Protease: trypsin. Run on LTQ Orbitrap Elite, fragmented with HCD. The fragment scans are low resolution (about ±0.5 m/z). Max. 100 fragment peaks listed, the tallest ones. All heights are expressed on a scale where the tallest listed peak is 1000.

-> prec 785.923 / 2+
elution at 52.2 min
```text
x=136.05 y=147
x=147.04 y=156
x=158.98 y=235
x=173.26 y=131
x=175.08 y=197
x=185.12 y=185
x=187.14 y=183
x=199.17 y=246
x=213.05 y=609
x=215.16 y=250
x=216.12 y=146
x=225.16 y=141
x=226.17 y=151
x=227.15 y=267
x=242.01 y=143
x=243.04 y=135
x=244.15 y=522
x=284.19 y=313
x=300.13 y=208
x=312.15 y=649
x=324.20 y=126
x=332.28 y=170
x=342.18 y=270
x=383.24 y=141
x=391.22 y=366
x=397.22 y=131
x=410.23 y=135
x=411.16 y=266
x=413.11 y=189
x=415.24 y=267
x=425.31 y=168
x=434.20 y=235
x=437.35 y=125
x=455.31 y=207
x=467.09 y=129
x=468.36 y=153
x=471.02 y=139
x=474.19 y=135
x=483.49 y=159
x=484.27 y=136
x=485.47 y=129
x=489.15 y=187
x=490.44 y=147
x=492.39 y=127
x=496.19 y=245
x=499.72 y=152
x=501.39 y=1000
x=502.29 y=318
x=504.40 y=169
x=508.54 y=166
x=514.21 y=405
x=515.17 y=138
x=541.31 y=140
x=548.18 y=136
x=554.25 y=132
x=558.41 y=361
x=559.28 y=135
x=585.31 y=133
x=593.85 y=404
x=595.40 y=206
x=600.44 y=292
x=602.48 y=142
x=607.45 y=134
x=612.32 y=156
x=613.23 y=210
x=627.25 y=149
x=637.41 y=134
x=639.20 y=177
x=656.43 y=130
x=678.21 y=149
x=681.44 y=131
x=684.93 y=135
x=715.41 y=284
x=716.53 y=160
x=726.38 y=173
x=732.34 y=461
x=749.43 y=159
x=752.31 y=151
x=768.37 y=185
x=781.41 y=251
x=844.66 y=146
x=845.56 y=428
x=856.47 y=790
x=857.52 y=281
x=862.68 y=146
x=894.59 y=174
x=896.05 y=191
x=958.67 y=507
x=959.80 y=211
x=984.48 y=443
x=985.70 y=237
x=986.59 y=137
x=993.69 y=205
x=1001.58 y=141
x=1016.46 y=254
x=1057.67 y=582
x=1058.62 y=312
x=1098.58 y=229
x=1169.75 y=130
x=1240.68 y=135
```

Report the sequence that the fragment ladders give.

The precursor, m/z 785.923 with charge state 2+, has neutral mass 1569.831 Da.

y-ion series, C-terminus onward, starting at 19.018 (water plus a proton):
y1 147.04: +128.02 = K/Q
y2 244.15: +97.11 = P
y3 391.22: +147.07 = a gap consistent with F, or M(+15.99)
y4 504.40: +113.18 = L/I
y6 732.34: +227.94 = a gap that may be D + L/I, or E + V, or M + P, or N + N (this step gives no order)
y7 845.56: +113.22 = L/I
y8 958.67: +113.11 = L/I
y9 1057.67: +99.00 = V
Intact peptide (MH+) less the final y ion: 513.17 = a stretch of undetermined residues

b ladder (N-terminus first), start = proton (1.007):
b? 300.13: +299.12 = a gap that may be L/I + W (this step gives no order)
b? 415.24: +115.11 = D
b? 514.21: +98.97 = V
b? 613.23: +99.02 = V
b? 726.38: +113.15 = L/I

Partial sequence: [299.12]DVVLL[227.94]L[147.07]P(K/Q). Each L may be isoleucine.

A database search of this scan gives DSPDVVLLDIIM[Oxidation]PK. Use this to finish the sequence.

299.12 Da is DSP, whose residues add up to 299.112.
227.94 Da is DI, whose residues add up to 228.111.
147.07 Da is M[Oxidation], whose residues add up to 147.035.
Peptide mass: 1569.832 Da (calculated).

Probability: 0.99
Peak identities: 147.04 (y1+) | 175.08 (a2+) | 185.12 (b2-H2O+) | 226.17 (y2-H2O+) | 227.15 (y2-NH3+) | 244.15 (y2+) | 300.13 (b3+) | 391.22 (y3+) | 397.22 (b4-H2O+) | 415.24 (b4+) | 496.19 (b5-H2O+) | 504.40 (y4+) | 514.21 (b5+) | 515.17 (b5+ 13C) | 585.31 (a6+) | 595.40 (b6-H2O+) | 613.23 (b6+) | 684.93 (y12++) | 715.41 (y6-NH3+) | 716.53 (y6-NH3+ 13C) | 726.38 (b7+) | 732.34 (y6+) | 845.56 (y7+) | 958.67 (y8+) | 959.80 (y8+ 13C) | 1057.67 (y9+) | 1058.62 (y9+ 13C)